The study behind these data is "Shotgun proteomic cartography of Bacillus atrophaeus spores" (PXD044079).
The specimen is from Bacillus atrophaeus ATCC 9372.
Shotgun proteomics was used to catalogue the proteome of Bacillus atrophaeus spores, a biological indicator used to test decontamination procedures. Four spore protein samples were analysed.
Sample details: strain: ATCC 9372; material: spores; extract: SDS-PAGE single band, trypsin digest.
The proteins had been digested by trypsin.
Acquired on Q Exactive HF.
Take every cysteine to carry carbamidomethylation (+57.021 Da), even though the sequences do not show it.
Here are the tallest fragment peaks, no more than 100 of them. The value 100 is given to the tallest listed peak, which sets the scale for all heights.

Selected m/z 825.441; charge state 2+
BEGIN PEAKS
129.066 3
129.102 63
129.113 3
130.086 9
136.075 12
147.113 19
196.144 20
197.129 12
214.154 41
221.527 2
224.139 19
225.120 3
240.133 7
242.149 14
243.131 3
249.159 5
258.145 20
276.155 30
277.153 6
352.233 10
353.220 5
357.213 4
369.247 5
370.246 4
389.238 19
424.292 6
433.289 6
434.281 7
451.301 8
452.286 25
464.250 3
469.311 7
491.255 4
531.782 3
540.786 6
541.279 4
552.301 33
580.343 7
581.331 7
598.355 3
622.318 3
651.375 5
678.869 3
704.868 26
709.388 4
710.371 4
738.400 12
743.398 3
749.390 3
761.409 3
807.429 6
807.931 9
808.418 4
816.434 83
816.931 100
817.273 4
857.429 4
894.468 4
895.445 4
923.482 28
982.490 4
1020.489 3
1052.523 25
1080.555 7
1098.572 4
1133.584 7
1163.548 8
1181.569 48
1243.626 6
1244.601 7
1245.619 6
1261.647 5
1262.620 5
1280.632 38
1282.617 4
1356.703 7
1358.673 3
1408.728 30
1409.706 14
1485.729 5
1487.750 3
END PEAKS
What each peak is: 147.113 = y1 +K, 276.155 = y2 +E, 389.238 = y3 +I, 552.301 = y4 +Y, 651.375 = y5 +V, 738.400 = y6 +S, 923.482 = y8 +GQ, 1052.523 = y9 +E, 1181.569 = y10 +E, 1280.632 = y11 +V, 1408.728 = y12 +K, 704.868 = y12(2+), 761.409 = y13(2+) +I, 242.149 = b2 +QI, 370.246 = b3 +K, 469.311 = b4 +V, 598.355 = b5 +E, 1098.572 = b10, 1261.647 = b11 +Y, 129.102 = y1-18, 130.086 = y1-17, 258.145 = y2-18, 1163.548 = y10-18, 1262.620 = y11-18, 224.139 = b2-18, 225.120 = b2-17, 352.233 = b3-18, 353.220 = b3-17, 451.301 = b4-18, 452.286 = b4-17, 580.343 = b5-18, 581.331 = b5-17, 709.388 = b6-18, 710.371 = b6-17, 894.468 = b8-18, 895.445 = b8-17, 982.490 = b9-17, 491.255 = b9-18(2+), 1080.555 = b10-18, 540.786 = b10-18(2+), 541.279 = b10-17(2+), 1243.626 = b11-18, 1244.601 = b11-17, 622.318 = b11-18(2+), 1356.703 = b12-18, 214.154 = a2, 816.434 = p-18(2+), 816.931 = p-17(2+), 243.131 = internal IE, 249.159 = internal YI-28, 277.153 = internal YI, 357.213 = internal KVE, 136.075 = imm. Y
Likeliest peptide: QIKVEEGQSVYIEK
Conf.: 99%
Matched intensity: 84%; Cleavages seen: 12 of 13; Protein: Large ribosomal subunit protein bL21 (rplU, A0ABN3ZBU0); Neutral mass: 1648.867 Da; Order not fixed by the main ion series: G7-Q8